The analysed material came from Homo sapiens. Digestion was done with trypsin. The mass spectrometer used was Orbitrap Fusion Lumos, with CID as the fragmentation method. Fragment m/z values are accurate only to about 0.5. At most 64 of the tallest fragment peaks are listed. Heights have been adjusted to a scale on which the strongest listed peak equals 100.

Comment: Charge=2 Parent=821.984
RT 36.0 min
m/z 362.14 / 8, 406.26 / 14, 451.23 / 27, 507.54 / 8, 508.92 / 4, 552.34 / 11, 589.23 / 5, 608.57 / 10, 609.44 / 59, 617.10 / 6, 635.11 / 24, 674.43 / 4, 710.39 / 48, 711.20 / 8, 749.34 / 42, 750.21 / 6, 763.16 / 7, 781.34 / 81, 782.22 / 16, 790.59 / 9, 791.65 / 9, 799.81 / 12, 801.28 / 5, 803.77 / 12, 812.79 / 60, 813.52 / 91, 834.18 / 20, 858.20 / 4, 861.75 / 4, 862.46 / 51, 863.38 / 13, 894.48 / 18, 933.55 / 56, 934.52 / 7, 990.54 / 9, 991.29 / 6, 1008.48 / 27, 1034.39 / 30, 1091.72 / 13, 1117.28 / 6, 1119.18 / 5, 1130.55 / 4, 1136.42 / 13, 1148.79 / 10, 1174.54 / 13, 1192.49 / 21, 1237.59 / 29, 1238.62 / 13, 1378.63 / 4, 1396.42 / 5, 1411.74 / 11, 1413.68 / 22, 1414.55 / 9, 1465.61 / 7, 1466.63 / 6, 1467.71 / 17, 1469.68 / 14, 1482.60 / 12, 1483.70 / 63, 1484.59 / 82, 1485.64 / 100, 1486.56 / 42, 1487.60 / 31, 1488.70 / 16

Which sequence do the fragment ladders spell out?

Since the precursor at m/z 821.984 has charge 2+, its neutral mass is 1641.953 Da.

Starting from water plus a proton (19.018), the y series reads from the C-terminus:
y1 451.23: +432.21 = K(+304.21)
y2 552.34: +101.11 = T
y3 609.44: +57.10 = G
y4 710.39: +100.95 = T
y5 781.34: +70.95 = A
y6 894.48: +113.14 = L/I
y7 1008.48: +114.00 = N
y9 1237.59: +229.11 = a gap that could be D + N, or Q + T
Beyond the last y ion, up to the whole peptide (MH+): 405.37 = T with the terminal +304.21

b ions read from the N-terminal end; the starting point is a proton (1.007):
b1 406.26: +405.25 = T with the terminal +304.21
b 749.34: +343.08 = a gap (residues unknown)
b 862.46: +113.12 = L/I
b 933.55: +71.09 = A
b 1034.39: +100.84 = T
b 1192.49: +158.10 = a gap that could be A + S, or G + T
Beyond the last b ion, up to the whole peptide (MH+, less water): 432.46 = K(+304.21)

So far the sequence reads (tmtpro)-T<229.11>NLATGTK(tmtpro), with masses in place of the unread parts. Each L may be isoleucine.

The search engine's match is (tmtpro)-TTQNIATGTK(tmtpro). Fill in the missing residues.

Gap 229.11 -> TQ (229.106)
Peptide mass: 1641.955 Da (calculated).

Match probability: 99%
Peaks accounted for: 451.23: y1, 552.34: y2, 609.44: y3, 710.39: y4, 781.34: y5, 894.48: y6, 1008.48: y7, 1237.59: y9, 406.26: b1, 749.34: b4, 862.46: b5, 933.55: b6, 1034.39: b7, 1192.49: b9, 990.54: y7-H2O, 1174.54: b9-H2O, 812.79: p-H2O²⁺, 711.20: y4 M+1, 750.21: b4 M+1, 782.22: y5 M+1, 863.38: b5 M+1, 934.52: b6 M+1, 1238.62: y9 M+1